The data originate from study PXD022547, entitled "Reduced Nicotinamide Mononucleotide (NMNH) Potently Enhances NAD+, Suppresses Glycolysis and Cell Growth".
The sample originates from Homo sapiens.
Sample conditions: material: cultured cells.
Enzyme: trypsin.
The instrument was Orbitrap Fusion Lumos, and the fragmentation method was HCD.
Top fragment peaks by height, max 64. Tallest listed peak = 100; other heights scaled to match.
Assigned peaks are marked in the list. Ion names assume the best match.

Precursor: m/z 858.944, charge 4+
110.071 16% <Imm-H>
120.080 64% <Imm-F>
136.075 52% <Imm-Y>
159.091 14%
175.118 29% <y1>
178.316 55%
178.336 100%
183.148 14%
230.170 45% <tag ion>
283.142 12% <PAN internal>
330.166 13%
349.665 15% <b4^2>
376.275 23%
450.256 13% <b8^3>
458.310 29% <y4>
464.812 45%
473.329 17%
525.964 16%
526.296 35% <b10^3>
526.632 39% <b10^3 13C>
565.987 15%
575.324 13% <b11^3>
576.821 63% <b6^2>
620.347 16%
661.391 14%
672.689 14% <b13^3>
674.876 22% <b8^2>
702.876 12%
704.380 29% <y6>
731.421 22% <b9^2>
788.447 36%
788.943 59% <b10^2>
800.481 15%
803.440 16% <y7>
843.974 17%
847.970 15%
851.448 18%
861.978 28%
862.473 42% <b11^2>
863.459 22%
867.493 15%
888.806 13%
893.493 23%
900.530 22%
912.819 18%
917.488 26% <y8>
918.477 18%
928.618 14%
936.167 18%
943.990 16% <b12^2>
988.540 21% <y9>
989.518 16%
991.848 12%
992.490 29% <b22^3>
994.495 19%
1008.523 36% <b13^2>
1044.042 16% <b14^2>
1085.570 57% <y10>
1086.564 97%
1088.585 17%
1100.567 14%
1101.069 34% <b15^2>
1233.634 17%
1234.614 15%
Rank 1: [TMT6plex]-GHNC[Carbamidomethyl]PK[TMT6plex]PVLN[Deamidated]FYEANFPANVMDVIAR
Confidence in the match: 85%
Not ruled out: -
Mods: a TMT 6/10/11-plex tag on the N-terminus, carbamidomethylation on C4, a TMT 6/10/11-plex tag on K6 and deamidation on N10; Calculated monoisotopic mass: 3431.7524 Da; Intensity explained: 50%; Species: Homo sapiens